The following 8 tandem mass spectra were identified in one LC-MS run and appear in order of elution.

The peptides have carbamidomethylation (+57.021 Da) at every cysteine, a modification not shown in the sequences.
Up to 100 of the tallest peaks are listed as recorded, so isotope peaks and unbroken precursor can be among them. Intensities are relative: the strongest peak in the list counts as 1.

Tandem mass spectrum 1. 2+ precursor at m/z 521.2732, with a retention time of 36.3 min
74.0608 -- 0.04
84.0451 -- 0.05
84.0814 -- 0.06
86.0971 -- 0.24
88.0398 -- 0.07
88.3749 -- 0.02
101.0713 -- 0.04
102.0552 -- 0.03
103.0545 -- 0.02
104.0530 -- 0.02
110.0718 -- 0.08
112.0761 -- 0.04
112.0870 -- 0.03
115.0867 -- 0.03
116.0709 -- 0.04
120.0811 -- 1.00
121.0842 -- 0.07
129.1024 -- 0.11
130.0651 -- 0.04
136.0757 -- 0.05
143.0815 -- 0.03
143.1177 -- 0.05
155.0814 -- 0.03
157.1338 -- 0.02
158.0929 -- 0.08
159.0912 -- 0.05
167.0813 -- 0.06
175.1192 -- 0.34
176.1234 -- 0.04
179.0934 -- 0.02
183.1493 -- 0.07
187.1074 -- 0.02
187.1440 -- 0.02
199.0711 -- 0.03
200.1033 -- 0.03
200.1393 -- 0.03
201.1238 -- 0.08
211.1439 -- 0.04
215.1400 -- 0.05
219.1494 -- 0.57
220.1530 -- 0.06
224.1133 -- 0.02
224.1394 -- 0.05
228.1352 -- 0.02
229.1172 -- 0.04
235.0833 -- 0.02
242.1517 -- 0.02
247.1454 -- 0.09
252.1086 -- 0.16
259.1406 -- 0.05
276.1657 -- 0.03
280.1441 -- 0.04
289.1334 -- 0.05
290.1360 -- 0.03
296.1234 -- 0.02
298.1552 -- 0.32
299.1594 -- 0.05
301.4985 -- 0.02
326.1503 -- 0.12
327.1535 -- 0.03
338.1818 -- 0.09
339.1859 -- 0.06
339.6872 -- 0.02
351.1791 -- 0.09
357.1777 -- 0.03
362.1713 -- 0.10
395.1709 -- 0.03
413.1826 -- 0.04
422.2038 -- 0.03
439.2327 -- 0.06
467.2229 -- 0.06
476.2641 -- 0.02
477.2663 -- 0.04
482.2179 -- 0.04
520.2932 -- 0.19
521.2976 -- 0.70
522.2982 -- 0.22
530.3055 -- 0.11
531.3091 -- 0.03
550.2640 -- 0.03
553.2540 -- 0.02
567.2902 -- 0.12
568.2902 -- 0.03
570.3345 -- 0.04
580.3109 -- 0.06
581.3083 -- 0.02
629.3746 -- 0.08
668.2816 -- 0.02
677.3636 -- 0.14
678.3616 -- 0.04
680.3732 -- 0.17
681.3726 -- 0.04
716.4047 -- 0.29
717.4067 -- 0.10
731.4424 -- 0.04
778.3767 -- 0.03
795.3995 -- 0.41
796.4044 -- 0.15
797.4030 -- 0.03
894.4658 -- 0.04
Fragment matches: 175.1192 = y(1) +R, 276.1657 = y(2) +T, 439.2327 = y(3) +Y, 567.2902 = y(4) +Q, 680.3732 = y(5) +I, 795.3995 = y(6) +D, 894.4658 = y(7) +V, 247.1454 = b(2) +FV, 362.1713 = b(3) +D, 158.0929 = y(1)-NH3, 259.1406 = y(2)-NH3, 422.2038 = y(3)-NH3, 550.2640 = y(4)-NH3, 778.3767 = y(6)-NH3, 219.1494 = a(2), 201.1238 = int. DI-CO, 229.1172 = int. DI, 242.1517 = int. IQ, 357.1777 = int. DIQ, 74.0608 = imm(T), 84.0451 = imm(Q-NH3), 86.0971 = imm(L/I), 88.0398 = imm(D), 101.0713 = imm(Q), 112.0870 = imm(R-NH3), 120.0811 = imm(F), 136.0757 = imm(Y), 121.0842 = imm(F) isotope, 176.1234 = y(1) isotope, 220.1530 = a(2) isotope, 568.2902 = y(4) isotope, 681.3726 = y(5) isotope, 796.4044 = y(6) isotope, 797.4030 = y(6) 2nd isotope
ID: FVDIQYTR
Estimated probability: 99%

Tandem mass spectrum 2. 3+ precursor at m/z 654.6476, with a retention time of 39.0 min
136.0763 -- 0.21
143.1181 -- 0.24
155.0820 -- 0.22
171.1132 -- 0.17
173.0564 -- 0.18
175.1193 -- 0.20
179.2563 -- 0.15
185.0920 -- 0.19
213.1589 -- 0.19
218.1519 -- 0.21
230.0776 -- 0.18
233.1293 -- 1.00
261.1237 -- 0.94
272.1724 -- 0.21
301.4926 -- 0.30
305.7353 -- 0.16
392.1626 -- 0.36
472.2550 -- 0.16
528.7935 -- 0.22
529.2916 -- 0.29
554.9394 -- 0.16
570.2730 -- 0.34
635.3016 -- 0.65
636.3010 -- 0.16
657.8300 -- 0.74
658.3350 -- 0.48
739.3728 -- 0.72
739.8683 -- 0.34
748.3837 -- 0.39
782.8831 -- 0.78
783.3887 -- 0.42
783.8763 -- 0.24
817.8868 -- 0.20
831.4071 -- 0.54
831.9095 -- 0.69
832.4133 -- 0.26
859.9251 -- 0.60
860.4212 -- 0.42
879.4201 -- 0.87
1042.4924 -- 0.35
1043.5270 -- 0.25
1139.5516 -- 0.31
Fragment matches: 175.1193 = y(1) +R, 272.1724 = y(2) +P, 472.2550 = y(8)++, 528.7935 = y(9)++ +L, 657.8300 = y(11)++ +EE, 739.3728 = y(12)++ +Y, 782.8831 = y(13)++ +S, 831.4071 = y(14)++ +P, 859.9251 = y(15)++ +G, 230.0776 = int. GDG, 136.0763 = imm(Y), 658.3350 = y(11)++ isotope, 739.8683 = y(12)++ isotope, 783.3887 = y(13)++ isotope, 831.9095 = y(14)++ isotope, 832.4133 = y(14)++ 2nd isotope, 860.4212 = y(15)++ isotope
ID: AGDGPSYEELVETEGRPR
Estimated probability: 99%

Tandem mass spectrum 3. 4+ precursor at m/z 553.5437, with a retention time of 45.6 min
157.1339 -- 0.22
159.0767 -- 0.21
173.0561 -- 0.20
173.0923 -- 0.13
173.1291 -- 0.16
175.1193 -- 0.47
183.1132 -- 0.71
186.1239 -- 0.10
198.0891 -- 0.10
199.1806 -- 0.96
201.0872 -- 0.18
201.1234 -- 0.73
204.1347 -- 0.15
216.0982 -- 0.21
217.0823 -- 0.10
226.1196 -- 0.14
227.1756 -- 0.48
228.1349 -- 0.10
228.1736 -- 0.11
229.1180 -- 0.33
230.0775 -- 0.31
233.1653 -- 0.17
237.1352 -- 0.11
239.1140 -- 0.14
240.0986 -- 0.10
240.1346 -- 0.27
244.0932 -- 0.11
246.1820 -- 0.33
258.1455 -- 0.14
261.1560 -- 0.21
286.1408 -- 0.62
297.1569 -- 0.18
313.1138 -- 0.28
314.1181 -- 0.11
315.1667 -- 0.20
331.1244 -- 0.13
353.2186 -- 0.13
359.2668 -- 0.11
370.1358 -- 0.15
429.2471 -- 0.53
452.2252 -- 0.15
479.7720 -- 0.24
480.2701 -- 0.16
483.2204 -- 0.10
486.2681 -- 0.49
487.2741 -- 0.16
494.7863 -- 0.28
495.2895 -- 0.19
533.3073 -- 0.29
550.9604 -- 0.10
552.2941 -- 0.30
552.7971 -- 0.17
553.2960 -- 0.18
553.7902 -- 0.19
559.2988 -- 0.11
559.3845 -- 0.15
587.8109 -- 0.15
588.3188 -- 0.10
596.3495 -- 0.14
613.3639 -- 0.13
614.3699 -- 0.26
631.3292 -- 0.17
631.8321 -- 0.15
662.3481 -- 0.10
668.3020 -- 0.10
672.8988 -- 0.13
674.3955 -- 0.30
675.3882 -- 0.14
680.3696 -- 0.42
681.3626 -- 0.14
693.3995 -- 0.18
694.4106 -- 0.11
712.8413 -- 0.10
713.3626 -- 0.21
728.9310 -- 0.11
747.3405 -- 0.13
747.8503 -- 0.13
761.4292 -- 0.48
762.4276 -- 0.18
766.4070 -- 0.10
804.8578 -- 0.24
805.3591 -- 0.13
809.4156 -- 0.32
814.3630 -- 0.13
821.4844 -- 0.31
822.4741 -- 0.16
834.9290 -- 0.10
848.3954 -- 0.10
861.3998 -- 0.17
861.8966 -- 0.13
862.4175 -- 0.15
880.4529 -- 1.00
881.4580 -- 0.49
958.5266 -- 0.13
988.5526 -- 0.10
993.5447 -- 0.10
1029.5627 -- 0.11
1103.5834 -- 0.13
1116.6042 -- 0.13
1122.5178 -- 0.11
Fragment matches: 246.1820 = y(2) +VK, 359.2668 = y(3) +L, 559.3845 = y(5) +SL, 674.3955 = y(6) +D, 821.4844 = y(7) +F, 958.5266 = y(8) +H, 479.7720 = y(8)++, 1029.5627 = y(9) +A, 1116.6042 = y(10) +S, 766.4070 = y(15)++, 834.9290 = y(16)++ +H, 229.1180 = b(2) +LD, 286.1408 = b(3) +G, 861.3998 = b(18)-H2O++, 201.1234 = a(2), 258.1455 = a(3), 198.0891 = int. GGT-H2O, 216.0982 = int. GGT, 230.0775 = int. DGG, 315.1667 = int. GGTV, 331.1244 = int. DGGT, 480.2701 = y(8)++ isotope, 861.8966 = b(18)-H2O++ isotope
ID: LDGGTVHTGASVSAHFDSLLVK
Estimated probability: 98%
Probably mixed in: LLAEFSVTAR/2 at m/z 553.82, with 175.1193 = y(1), 227.1756 = b(2), 533.3073 = y(5), 680.3696 = y(6), 809.4156 = y(7), 880.4529 = y(8)

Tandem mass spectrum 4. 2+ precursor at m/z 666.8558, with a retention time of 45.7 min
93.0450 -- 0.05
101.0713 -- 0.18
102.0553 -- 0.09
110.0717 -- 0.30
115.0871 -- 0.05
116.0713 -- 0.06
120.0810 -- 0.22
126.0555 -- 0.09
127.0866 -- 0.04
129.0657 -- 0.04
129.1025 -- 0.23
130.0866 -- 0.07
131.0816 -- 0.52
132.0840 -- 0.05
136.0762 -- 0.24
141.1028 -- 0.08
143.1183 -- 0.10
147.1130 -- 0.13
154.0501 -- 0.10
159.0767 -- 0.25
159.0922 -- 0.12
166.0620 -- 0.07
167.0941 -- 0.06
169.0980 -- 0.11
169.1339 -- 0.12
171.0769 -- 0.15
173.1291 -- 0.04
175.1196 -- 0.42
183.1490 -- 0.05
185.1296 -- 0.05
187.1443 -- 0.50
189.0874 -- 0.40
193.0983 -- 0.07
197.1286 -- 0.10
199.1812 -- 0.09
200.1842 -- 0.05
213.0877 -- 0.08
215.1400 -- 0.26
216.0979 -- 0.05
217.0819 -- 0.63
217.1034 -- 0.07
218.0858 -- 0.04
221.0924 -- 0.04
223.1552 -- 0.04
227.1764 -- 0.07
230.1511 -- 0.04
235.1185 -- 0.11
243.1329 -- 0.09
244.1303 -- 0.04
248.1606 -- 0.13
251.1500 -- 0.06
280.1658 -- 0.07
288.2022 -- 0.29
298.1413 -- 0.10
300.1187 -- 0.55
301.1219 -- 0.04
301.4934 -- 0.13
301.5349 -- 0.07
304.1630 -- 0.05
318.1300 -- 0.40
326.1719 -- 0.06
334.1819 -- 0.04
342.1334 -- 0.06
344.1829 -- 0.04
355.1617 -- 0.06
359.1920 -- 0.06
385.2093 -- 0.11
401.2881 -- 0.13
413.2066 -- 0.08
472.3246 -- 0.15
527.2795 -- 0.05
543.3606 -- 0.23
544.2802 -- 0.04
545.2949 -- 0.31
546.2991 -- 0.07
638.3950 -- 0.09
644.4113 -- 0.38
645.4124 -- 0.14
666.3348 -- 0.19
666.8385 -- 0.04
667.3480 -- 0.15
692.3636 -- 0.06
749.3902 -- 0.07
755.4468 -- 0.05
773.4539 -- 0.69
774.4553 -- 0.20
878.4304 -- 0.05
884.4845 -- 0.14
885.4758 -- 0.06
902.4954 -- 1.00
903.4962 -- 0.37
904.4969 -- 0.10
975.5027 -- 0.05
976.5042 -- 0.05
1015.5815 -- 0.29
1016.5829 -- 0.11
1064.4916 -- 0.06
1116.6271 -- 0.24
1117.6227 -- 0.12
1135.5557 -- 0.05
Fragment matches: 175.1196 = y(1) +R, 288.2022 = y(2) +I, 401.2881 = y(3) +L, 472.3246 = y(4) +A, 543.3606 = y(5) +A, 644.4113 = y(6) +T, 773.4539 = y(7) +E, 902.4954 = y(8) +E, 1015.5815 = y(9) +L, 1116.6271 = y(10) +T, 217.0819 = b(2) +SE, 318.1300 = b(3) +T, 755.4468 = y(7)-H2O, 884.4845 = y(8)-H2O, 885.4758 = y(8)-NH3, 300.1187 = b(3)-H2O, 413.2066 = b(4)-H2O, 189.0874 = a(2), 185.1296 = int. AL, 187.1443 = int. TL-CO, 197.1286 = int. TL-H2O, 199.1812 = int. LI-CO, 215.1400 = int. TL, 227.1764 = int. LI, 243.1329 = int. LE, 244.1303 = int. TAA, 326.1719 = int. ETL-H2O, 344.1829 = int. ETL, 102.0553 = imm(E), 218.0858 = b(2) isotope, 301.1219 = b(3)-H2O isotope, 645.4124 = y(6) isotope, 774.4553 = y(7) isotope, 903.4962 = y(8) isotope, 904.4969 = y(8) 2nd isotope, 1016.5829 = y(9) isotope, 1117.6227 = y(10) isotope
ID: SETLEETAALIR
Estimated probability: 99%

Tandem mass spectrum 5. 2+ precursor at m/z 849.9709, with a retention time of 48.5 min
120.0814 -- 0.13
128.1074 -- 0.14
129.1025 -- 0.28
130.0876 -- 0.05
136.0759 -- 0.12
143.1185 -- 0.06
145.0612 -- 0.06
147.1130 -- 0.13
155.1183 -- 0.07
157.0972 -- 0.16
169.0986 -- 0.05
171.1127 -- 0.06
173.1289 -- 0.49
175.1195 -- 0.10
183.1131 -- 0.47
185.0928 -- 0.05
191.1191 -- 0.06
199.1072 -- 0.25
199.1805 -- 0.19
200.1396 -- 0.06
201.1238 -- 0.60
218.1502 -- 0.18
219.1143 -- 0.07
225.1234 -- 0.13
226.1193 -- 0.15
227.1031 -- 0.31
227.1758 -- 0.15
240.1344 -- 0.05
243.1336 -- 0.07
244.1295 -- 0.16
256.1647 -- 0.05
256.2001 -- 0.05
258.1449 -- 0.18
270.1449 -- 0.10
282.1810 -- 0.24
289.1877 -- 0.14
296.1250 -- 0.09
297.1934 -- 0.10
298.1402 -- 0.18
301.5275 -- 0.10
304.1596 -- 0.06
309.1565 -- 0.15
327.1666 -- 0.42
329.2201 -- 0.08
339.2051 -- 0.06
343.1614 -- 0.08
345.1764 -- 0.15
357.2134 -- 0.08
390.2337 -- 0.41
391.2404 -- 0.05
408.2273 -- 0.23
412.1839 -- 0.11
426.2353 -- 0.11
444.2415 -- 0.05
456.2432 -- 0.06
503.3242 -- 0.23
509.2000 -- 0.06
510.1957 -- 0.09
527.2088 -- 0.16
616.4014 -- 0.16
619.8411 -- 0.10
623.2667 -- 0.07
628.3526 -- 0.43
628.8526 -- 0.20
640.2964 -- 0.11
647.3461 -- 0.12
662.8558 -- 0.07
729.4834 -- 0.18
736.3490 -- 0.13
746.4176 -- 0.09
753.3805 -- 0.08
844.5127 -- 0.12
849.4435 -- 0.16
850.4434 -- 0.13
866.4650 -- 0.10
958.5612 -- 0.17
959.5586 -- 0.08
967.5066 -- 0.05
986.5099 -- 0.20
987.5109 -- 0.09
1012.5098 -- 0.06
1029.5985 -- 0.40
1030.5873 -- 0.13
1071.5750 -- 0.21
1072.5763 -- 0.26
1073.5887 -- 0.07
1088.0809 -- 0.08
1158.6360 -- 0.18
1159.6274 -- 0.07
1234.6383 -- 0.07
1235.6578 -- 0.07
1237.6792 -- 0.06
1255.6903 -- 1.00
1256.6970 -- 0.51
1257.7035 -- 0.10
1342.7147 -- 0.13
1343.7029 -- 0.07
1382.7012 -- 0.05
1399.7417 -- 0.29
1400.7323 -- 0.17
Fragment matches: 147.1130 = y(1) +K, 218.1502 = y(2) +A, 289.1877 = y(3) +A, 390.2337 = y(4) +T, 503.3242 = y(5) +I, 616.4014 = y(6) +L, 729.4834 = y(7) +L, 844.5127 = y(8) +D, 958.5612 = y(9) +N, 1029.5985 = y(10) +A, 1158.6360 = y(11) +E, 1255.6903 = y(12) +P, 628.3526 = y(12)++, 1342.7147 = y(13) +S, 1399.7417 = y(14) +G, 201.1238 = b(2) +VT, 357.2134 = b(4) +VG, 444.2415 = b(5) +S, 129.1025 = y(1)-H2O, 130.0876 = y(1)-NH3, 200.1396 = y(2)-H2O, 1237.6792 = y(12)-H2O, 619.8411 = y(12)-NH3++, 662.8558 = y(13)-H2O++, 1382.7012 = y(14)-NH3, 183.1131 = b(2)-H2O, 282.1810 = b(3)-H2O, 339.2051 = b(4)-H2O, 426.2353 = b(5)-H2O, 173.1289 = a(2), 329.2201 = a(4), 145.0612 = int. GS, 157.0972 = int. VG, 185.0928 = int. SP, 199.1072 = int. PE-CO, 199.1805 = int. LL-CO, 226.1193 = int. VGS-H2O, 227.1031 = int. PE, 227.1758 = int. LL, 240.1344 = int. TVG-H2O, 244.1295 = int. VGS, 258.1449 = int. TVG, 298.1402 = int. PEA, 343.1614 = int. NDL, 345.1764 = int. TVGS, 412.1839 = int. PEAN, 456.2432 = int. NDLL, 527.2088 = int. PEAND, 640.2964 = int. PEANDL, 391.2404 = y(4) isotope, 628.8526 = y(12)++ isotope, 959.5586 = y(9) isotope, 1256.6970 = y(12) isotope, 1257.7035 = y(12) 2nd isotope
ID: VTVGSPEANDLLITAAK
Estimated probability: 99%

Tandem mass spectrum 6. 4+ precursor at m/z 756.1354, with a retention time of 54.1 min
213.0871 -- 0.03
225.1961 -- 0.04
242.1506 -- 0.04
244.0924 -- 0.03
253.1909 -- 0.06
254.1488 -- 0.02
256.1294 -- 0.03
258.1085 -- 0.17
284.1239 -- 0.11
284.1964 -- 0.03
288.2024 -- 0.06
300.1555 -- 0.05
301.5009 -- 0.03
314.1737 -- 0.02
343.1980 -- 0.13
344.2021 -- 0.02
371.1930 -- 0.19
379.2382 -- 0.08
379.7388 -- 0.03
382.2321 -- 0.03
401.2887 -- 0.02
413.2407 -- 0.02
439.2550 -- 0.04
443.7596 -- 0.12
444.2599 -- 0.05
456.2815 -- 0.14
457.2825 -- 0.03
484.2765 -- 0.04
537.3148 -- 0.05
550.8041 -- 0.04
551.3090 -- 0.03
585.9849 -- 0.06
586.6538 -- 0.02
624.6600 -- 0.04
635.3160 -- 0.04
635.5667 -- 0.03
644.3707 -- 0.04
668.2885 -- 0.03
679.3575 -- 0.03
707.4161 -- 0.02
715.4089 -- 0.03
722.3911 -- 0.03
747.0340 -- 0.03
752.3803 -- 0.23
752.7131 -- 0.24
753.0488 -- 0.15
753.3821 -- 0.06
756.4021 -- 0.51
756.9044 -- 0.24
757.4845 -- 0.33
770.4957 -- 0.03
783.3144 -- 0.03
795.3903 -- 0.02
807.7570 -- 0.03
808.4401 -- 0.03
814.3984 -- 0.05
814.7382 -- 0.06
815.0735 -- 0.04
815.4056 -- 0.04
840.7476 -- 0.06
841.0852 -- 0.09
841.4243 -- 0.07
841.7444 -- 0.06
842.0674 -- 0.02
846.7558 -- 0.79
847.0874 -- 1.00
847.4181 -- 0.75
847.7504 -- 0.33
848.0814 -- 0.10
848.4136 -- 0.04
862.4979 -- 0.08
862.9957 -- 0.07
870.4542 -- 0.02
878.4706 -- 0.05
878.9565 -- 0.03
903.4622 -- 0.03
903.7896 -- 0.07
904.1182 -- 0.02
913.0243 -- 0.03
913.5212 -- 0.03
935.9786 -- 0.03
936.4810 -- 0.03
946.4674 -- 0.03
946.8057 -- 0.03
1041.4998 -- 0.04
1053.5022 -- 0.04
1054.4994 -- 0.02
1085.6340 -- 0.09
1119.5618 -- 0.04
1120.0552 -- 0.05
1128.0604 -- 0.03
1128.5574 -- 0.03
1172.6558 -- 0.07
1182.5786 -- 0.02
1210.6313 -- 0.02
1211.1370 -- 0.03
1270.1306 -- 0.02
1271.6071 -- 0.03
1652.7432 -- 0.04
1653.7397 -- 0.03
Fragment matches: 288.2024 = y(2) +LR, 401.2887 = y(3) +L, 379.2382 = y(6)++ +ARE, 443.7596 = y(7)++ +E, 550.8041 = y(9)++ +VD, 679.3575 = y(11)++ +QE, 878.4706 = y(14)++ +LRE, 585.9849 = y(14)+++, 935.9786 = y(15)++ +D, 1128.0604 = y(19)++, 752.3803 = y(19)+++, 795.3903 = y(20)+++ +E, 814.3984 = y(21)+++ +G, 846.7558 = y(22)+++ +P, 903.4622 = y(24)+++ +GL, 946.4674 = y(25)+++ +E, 314.1737 = b(3) +IAE, 371.1930 = b(4) +G, 484.2765 = b(5) +L, 1119.5618 = y(19)-NH3++, 343.1980 = a(4), 456.2815 = a(5), 258.1085 = int. EQ, 284.1239 = int. PGE, 300.1555 = int. EGL, 344.2021 = a(4) isotope, 379.7388 = y(6)++ isotope, 444.2599 = y(7)++ isotope, 457.2825 = a(5) isotope, 551.3090 = y(9)++ isotope, 752.7131 = y(19)+++ isotope, 753.0488 = y(19)+++ 2nd isotope, 753.3821 = y(19)+++ 3rd isotope, 814.7382 = y(21)+++ isotope, 815.0735 = y(21)+++ 2nd isotope, 815.4056 = y(21)+++ 3rd isotope, 847.0874 = y(22)+++ isotope, 847.4181 = y(22)+++ 2nd isotope, 847.7504 = y(22)+++ 3rd isotope, 903.7896 = y(24)+++ isotope, 904.1182 = y(24)+++ 2nd isotope, 936.4810 = y(15)++ isotope, 946.8057 = y(25)+++ isotope, 1120.0552 = y(19)-NH3++ isotope, 1128.5574 = y(19)++ isotope
ID: IAEGLPGEPTADDLREQEVDEARELLR
Estimated probability: 99%

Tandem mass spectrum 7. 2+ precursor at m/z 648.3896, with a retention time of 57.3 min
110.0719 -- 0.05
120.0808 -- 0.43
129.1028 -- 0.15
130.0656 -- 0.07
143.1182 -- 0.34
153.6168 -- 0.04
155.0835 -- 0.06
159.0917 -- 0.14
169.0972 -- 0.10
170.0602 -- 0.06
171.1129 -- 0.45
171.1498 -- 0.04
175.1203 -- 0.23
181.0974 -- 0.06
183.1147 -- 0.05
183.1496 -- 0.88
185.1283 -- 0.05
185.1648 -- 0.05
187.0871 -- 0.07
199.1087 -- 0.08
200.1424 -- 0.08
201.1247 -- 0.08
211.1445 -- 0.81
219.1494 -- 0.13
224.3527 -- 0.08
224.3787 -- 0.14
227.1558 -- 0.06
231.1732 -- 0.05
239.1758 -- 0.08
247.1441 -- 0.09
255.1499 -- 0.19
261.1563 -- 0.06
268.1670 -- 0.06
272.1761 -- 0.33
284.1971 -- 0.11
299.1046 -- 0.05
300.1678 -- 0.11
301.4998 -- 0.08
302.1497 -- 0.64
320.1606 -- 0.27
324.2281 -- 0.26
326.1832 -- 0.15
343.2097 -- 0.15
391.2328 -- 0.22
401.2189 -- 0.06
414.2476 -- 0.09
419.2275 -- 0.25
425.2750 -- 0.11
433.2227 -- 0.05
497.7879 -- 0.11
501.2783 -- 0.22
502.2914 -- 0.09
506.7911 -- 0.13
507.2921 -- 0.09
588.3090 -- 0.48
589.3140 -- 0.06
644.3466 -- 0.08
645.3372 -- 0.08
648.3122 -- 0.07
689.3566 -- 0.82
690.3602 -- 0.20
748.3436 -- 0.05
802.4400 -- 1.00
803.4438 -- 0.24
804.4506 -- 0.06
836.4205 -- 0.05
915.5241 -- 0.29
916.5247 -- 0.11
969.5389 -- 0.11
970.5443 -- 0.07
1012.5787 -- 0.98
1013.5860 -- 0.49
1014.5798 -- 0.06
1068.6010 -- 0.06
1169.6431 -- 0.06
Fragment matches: 175.1203 = y(1) +R, 343.2097 = y(3) +PA, 414.2476 = y(4) +A, 501.2783 = y(5) +S, 588.3090 = y(6) +S, 689.3566 = y(7) +T, 802.4400 = y(8) +L, 915.5241 = y(9) +L, 1012.5787 = y(10) +P, 506.7911 = y(10)++, 171.1129 = b(2) +GL, 284.1971 = b(3) +L, 326.1832 = y(3)-NH3, 497.7879 = y(10)-H2O++, 143.1182 = a(2), 169.0972 = int. AP, 183.1496 = int. LP-CO, 211.1445 = int. LP, 324.2281 = int. LLP, 425.2750 = int. PLLT, 507.2921 = y(10)++ isotope, 589.3140 = y(6) isotope, 690.3602 = y(7) isotope, 803.4438 = y(8) isotope, 804.4506 = y(8) 2nd isotope, 916.5247 = y(9) isotope, 1013.5860 = y(10) isotope
ID: GLLPLLTSSAPAR
Estimated probability: 99%

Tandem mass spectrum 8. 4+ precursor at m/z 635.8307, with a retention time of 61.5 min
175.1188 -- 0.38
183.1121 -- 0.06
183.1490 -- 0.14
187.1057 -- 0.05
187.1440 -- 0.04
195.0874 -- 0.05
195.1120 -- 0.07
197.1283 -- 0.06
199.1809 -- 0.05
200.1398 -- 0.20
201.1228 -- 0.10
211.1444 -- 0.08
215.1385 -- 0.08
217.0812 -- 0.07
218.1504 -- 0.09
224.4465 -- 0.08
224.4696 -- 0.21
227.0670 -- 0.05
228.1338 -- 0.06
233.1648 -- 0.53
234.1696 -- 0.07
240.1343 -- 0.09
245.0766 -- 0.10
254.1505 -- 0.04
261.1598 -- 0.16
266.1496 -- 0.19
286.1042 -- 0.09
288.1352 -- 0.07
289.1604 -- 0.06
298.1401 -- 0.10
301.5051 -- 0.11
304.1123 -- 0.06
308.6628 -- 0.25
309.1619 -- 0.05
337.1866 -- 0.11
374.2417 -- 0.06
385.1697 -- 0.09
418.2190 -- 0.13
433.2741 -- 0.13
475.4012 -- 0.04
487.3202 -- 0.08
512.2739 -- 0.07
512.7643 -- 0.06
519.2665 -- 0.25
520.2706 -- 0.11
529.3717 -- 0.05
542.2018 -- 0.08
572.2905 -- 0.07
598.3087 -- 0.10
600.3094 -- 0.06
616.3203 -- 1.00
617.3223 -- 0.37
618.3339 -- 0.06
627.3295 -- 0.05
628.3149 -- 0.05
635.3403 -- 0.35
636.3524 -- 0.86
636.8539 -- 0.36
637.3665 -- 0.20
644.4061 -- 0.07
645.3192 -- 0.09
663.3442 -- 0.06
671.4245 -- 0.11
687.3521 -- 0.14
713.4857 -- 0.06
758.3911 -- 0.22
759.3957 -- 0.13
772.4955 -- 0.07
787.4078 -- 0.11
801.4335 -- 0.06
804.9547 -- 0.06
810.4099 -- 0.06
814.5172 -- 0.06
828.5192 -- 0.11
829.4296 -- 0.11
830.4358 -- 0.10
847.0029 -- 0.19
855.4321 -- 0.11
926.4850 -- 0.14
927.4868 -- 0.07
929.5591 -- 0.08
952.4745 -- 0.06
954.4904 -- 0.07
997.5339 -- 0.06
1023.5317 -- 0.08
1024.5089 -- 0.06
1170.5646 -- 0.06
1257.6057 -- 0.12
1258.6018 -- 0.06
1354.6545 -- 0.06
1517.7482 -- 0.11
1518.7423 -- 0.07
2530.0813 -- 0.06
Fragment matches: 175.1188 = y(1) +R, 418.2190 = y(3) +WG, 519.2665 = y(4) +T, 616.3203 = y(5) +P, 308.6628 = y(5)++, 687.3521 = y(6) +A, 758.3911 = y(7) +A, 829.4296 = y(8) +A, 926.4850 = y(9) +P, 1023.5317 = y(10) +P, 512.2739 = y(10)++, 261.1598 = b(2) +FL, 1517.7482 = b(14), 598.3087 = y(5)-H2O, 645.3192 = b(6)-H2O, 233.1648 = a(2), 183.1121 = int. LS-H2O, 187.1440 = int. LT-CO, 195.0874 = int. GH, 195.1120 = int. PP, 197.1283 = int. LT-H2O, 201.1228 = int. LS, 215.1385 = int. LT, 217.0812 = int. DT, 240.1343 = int. PAA, 266.1496 = int. PPA, 286.1042 = int. SDT-H2O, 288.1352 = int. TW, 304.1123 = int. SDT, 337.1866 = int. PPAA, 234.1696 = a(2) isotope, 309.1619 = y(5)++ isotope, 520.2706 = y(4) isotope, 617.3223 = y(5) isotope, 759.3957 = y(7) isotope, 830.4358 = y(8) isotope, 927.4868 = y(9) isotope, 1518.7423 = b(14) isotope
ID: FLSDTVLLTGHGFEPPAAAPTWGR
Estimated probability: 90%

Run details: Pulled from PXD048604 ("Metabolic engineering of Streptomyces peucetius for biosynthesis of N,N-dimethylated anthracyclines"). The biological material was derived from Streptomyces peucetius subsp. caesius. Biomass lysed in SDS buffer, chloroform-methanol precipitation, RapiGest, DTT/iodoacetamide, trypsin digestion, StageTip C18 desalting; nanoLC (HSS T3 C18) on Q Exactive HF, positive DDA, MaxQuant LFQ. For digestion, trypsin was used. Acquisition details: instrument Q Exactive HF, fragmentation HCD.